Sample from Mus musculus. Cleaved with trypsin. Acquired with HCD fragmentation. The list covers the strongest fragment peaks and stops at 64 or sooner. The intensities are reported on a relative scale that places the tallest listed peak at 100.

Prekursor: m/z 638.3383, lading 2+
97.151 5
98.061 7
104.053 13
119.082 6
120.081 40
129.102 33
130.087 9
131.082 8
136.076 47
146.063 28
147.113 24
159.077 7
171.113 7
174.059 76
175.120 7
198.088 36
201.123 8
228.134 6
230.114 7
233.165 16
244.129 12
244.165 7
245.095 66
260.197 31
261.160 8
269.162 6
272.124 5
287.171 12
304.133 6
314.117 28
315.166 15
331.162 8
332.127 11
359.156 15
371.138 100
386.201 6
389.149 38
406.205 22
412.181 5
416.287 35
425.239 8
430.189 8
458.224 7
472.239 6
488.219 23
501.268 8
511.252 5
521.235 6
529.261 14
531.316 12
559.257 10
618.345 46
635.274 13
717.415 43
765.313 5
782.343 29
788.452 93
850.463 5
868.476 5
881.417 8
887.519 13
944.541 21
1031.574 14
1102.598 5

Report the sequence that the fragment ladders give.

In neutral form, the 2+ precursor at m/z 638.3383 has a mass of 1274.662 Da.

y ions: C-terminus first, starting mass water plus a proton (19.018):
y1 147.113: +128.095 = K
y2 260.197: +113.084 = L/I
y(n) 416.287: +156.090 = maybe R, or G + V; order not shown
y(n) 531.316: +115.029 = D
y(n) 618.345: +87.029 = S
y(n) 717.415: +99.070 = V
y(n) 788.452: +71.037 = A
y(n) 887.519: +99.067 = V
y(n) 944.541: +57.022 = G
y(n) 1031.574: +87.033 = S
From the final y ion to the full peptide (MH+): 244.10 = maybe M(+15.99) + P; order not shown

With a proton (1.007) as the starting point, the b ladder from the N-terminus reads:
b1 174.059: +173.052 = M with the terminal +42.01
b2 245.095: +71.036 = A
b3 332.127: +87.032 = S
b4 389.149: +57.022 = G
b5 488.219: +99.070 = V
b6 559.257: +71.038 = A

That gives [+42.0106]-MASGVAVSD<156.090>LK; these steps do not settle the rest. L stands for leucine or isoleucine, which have the same mass.

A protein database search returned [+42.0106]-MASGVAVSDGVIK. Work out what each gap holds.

- GV: calculated 156.090, observed 156.090
Its calculated mass is 1274.654 Da, and the precursor gives 1274.662.

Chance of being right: 0.99
Labelled peaks:
m/z 147.113: y1
m/z 260.197: y2
m/z 416.287: y4
m/z 531.316: y5
m/z 618.345: y6
m/z 717.415: y7
m/z 788.452: y8
m/z 887.519: y9
m/z 944.541: y10
m/z 1031.574: y11
m/z 174.059: b1
m/z 245.095: b2
m/z 332.127: b3
m/z 389.149: b4
m/z 488.219: b5
m/z 559.257: b6
m/z 129.102: y1-H2O
m/z 130.087: y1-NH3
m/z 314.117: b3-H2O
m/z 371.138: b4-H2O
m/z 146.063: a1
m/z 304.133: a3
m/z 131.082: int(AS-CO)
m/z 159.077: int(AS)
m/z 171.113: int(VA)
m/z 228.134: int(GVA)
m/z 244.129: int(SGV)
m/z 272.124: int(DGV)
m/z 315.166: int(ASGV)
m/z 359.156: int(VSDG)
m/z 104.053: M immonium
Another precursor seems to contribute: DLKPVLDSYVFNDGSSR, charge 3, m/z 637.99; its peaks: y1 175.120, y4 406.205, y5 521.235, y6 635.274, y7 782.343, b8 868.476, y8 881.417